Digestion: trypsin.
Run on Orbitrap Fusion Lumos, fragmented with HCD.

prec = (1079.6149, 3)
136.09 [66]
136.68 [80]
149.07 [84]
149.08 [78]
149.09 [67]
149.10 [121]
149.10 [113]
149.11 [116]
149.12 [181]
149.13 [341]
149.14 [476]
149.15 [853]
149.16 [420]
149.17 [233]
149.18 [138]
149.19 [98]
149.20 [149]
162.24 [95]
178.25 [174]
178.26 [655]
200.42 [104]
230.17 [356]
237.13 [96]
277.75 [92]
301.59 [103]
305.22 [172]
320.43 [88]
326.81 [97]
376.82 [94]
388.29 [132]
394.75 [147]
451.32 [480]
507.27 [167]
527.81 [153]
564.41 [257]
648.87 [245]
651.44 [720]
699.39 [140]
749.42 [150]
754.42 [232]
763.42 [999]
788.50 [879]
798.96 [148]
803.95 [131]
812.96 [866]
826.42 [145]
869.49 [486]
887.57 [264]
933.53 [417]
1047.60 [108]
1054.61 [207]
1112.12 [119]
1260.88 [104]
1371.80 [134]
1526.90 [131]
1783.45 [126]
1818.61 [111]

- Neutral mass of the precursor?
  The neutral mass is 3235.823 Da, from (m/z − 1.00728) × 3.

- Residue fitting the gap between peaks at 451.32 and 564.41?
  A residue mass of 113.08, that of leucine or isoleucine (L/I), matches the observed gap of 113.09.

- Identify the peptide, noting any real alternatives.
  [TMTpro]-SDK[TMTpro]DLETQVIQLNEQVHSLK[TMTpro] - almost certain, 99%

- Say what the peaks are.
  237.13 (internal VH); 305.22 (intact tag); 394.75 (y4^2); 451.32 (y1); 507.27 (b2); 527.81 (b4^2); 564.41 (y2); 648.87 (b6^2); 651.44 (y3); 699.39 (b7^2); 754.42 (b8-18^2); 763.42 (b8^2); 788.50 (y4); 803.95 (b9-18^2); 812.96 (b9^2); 869.49 (b10^2); 887.57 (y5); 933.53 (b11^2); 1054.61 (b4); 1371.80 (y9)

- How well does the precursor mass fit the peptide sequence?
  We calculate m/z 1079.6151, so the error is -0.2 ppm.

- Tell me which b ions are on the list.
  b2, b4, b6, b7, b8, b9, b10 and b11.